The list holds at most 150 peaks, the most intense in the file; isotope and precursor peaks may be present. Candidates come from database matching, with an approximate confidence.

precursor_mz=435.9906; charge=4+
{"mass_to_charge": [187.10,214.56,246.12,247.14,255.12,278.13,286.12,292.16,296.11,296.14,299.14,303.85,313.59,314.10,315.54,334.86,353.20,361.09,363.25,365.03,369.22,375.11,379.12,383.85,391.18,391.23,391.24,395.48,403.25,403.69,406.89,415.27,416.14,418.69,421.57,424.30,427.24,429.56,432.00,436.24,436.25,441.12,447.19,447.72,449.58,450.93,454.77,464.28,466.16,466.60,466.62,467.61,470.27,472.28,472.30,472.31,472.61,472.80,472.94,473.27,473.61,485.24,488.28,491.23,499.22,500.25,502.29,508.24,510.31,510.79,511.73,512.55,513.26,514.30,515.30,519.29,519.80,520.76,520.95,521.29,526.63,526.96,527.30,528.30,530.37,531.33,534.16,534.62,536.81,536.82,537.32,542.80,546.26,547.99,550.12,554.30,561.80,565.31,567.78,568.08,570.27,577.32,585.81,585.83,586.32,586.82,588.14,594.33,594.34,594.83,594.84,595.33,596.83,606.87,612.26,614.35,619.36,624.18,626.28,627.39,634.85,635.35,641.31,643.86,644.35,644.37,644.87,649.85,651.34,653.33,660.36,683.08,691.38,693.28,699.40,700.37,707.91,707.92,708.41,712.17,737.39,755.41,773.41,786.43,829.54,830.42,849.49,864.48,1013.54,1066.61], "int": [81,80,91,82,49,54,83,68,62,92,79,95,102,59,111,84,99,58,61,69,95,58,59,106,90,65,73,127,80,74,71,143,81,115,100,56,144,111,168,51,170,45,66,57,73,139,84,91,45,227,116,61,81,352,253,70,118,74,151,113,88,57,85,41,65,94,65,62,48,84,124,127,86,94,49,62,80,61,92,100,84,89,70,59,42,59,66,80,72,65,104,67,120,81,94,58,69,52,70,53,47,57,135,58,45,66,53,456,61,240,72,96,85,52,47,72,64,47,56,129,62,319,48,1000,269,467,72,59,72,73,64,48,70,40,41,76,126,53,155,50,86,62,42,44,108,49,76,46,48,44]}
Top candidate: YYKVDENGKISRLR (prob. 0.99)
Molecular formula: C77H125N23O23
Bonds covered: 8 of 13
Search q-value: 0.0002
Protein match: Ubiquitin-ribosomal protein eS31 fusion protein (Rps27a, P62983)
Location: 105-118
Observed mass: 1739.933 Da
Peaks accounted for: 531.33 = y4 | 829.54 = y7 +GKI | 415.27 = y7^2 | 472.30 = y8^2 +N | 536.82 = y9^2 +E | 594.33 = y10^2 +D | 643.86 = y11^2 +V | 707.91 = y12^2 +K | 472.28 = y12^3 | 526.63 = y13^3 +Y | 554.30 = b4 | 514.30 = y4-NH3 | 627.39 = y5-NH3 | 585.81 = y10-NH3^2 | 634.85 = y11-H2O^2 | 635.35 = y11-NH3^2 | 699.40 = y12-NH3^2 | 299.14 = a2 | 427.24 = a3 | 391.23 = int YKV | 472.61 = y12^3 iso1 | 472.80 = y8^2 iso1 | 472.94 = y12^3 iso2 | 473.27 = y12^3 iso3 | 515.30 = y4-NH3 iso1 | 526.96 = y13^3 iso1 | 594.83 = y10^2 iso1 | 595.33 = y10^2 iso2 | 708.41 = y12^2 iso1

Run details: Organism(s): Mus musculus. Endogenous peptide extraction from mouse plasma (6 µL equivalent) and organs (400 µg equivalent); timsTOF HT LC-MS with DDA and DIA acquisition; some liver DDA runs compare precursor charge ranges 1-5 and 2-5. Conditions of this sample: material: liver; extract: endogenous peptide extract. No digest: the peptides were measured without adding a protease. Instrument | timsTOF HT.